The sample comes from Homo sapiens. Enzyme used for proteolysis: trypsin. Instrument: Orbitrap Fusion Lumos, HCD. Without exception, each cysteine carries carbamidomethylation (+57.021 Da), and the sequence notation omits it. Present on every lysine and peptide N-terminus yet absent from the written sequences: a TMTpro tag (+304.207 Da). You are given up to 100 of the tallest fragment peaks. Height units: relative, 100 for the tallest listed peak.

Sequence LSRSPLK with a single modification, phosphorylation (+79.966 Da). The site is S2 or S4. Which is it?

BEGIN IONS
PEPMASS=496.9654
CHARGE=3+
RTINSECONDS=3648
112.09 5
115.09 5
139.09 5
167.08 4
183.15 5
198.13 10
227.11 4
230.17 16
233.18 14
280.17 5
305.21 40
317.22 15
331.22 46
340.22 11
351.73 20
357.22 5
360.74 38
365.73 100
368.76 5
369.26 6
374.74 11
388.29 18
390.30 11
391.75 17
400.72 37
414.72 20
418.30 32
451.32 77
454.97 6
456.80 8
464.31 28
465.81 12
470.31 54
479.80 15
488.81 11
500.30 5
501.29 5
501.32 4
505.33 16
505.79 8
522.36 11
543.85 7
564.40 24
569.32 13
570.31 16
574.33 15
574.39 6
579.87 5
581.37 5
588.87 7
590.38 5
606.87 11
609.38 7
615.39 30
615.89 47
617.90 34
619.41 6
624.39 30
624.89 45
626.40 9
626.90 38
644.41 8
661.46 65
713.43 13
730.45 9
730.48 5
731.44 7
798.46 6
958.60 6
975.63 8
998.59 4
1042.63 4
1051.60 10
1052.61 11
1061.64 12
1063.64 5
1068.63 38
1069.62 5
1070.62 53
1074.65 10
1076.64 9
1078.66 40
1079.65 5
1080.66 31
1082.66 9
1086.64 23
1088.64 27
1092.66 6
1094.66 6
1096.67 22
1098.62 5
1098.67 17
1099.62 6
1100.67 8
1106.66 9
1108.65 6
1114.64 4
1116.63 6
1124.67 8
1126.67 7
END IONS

The site that agrees with b3++ at 331.22 and b2 at 505.33 is S4 and not S2. Modification site S4, peptide LSRS(ph)PLK.

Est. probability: 99%
Fragment matches: 112.09 [immonium R-NH3] | 305.21 [intact tag] | 331.22 [b3++] | 365.73 [b4-H3PO4++] | 390.30 [a1] | 414.72 [b4++] | 418.30 [b1] | 451.32 [y1] | 464.31 [prec-H3PO4+++] | 505.33 [b2] | 564.40 [y2] | 644.41 [b3-NH3] | 661.46 [y3] | 730.45 [b4-H3PO4] | 730.48 [y4-H3PO4]